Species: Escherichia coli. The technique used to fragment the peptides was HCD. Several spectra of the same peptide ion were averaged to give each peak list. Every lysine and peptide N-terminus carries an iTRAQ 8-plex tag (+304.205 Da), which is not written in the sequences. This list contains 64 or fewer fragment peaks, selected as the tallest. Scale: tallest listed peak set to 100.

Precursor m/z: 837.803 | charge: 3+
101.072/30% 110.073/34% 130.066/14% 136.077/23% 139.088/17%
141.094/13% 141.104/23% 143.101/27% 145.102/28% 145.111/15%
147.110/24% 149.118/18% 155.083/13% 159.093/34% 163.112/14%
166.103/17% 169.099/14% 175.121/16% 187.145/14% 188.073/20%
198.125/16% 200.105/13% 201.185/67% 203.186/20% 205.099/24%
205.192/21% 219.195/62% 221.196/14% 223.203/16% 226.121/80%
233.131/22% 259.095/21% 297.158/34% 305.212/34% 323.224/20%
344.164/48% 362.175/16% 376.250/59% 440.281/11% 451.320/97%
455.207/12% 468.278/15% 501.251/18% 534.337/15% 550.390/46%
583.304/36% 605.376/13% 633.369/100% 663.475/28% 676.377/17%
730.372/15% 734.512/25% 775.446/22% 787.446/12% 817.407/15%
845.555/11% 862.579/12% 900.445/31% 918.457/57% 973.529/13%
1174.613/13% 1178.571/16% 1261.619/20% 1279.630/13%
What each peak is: 451.320 y1 +K, 550.390 y2 +V, 663.475 y3 +L, 734.512 y4 +A, 862.579 y5 +Q, 468.278 b1 +Y, 583.304 b2 +D, 730.372 b3 +F, 817.407 b4 +S, 918.457 b5 +T, 1178.571 b7 +PY, 1279.630 b8 +T, 900.445 b5-H2O, 1261.619 b8-H2O, 440.281 a1, 344.164 int(TPY-H2O), 362.175 int(TPY), 101.072 imm(Q), 136.077 imm(Y), 305.212 tag ion
Best hit: YDFSTPYTISGIQALVK (0.99)
Modified residues: only the fixed ones
Calculated mass: 2510.3882 Da
Protein match: L-cystine-binding protein TcyJ (tcyJ, P0AEM9)
Protein positions: 118-134